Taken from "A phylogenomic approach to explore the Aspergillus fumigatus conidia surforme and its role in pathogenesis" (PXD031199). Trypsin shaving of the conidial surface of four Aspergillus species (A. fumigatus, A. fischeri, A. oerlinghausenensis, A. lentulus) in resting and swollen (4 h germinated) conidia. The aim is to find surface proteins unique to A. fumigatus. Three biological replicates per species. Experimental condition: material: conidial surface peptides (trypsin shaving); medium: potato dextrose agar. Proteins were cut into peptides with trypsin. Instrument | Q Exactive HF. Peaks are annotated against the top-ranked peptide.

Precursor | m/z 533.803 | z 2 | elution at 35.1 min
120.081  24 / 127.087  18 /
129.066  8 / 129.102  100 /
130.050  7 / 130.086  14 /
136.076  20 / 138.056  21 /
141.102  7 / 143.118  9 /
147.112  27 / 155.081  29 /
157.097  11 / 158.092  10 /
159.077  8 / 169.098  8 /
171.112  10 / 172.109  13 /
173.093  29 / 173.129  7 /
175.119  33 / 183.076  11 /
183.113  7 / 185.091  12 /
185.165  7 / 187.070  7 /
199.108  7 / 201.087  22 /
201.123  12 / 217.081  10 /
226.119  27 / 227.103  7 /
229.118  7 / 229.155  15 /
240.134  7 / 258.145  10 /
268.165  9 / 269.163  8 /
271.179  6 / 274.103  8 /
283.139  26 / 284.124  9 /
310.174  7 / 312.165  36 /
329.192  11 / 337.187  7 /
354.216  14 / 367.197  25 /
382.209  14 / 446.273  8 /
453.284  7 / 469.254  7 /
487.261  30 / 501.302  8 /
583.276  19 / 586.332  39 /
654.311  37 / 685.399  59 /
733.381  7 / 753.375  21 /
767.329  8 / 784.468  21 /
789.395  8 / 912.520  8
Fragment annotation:
175.119 y1
329.192 y3
487.261 y5
586.332 y6
685.399 y7
784.468 y8
912.520 y9
155.081 b2
283.139 b3
382.209 b4
158.092 y1-17
312.165 y3-17
469.254 y5-18
127.087 a2
354.216 a4
240.134 internal VGT-18
258.145 internal VGT
Rank 1: GPQVVVGTPGR
ID confidence: very high
Calculated monoisotopic mass: 1065.5931 Da
Explained intensity: 36%
Cleavage: one end was not made by the enzyme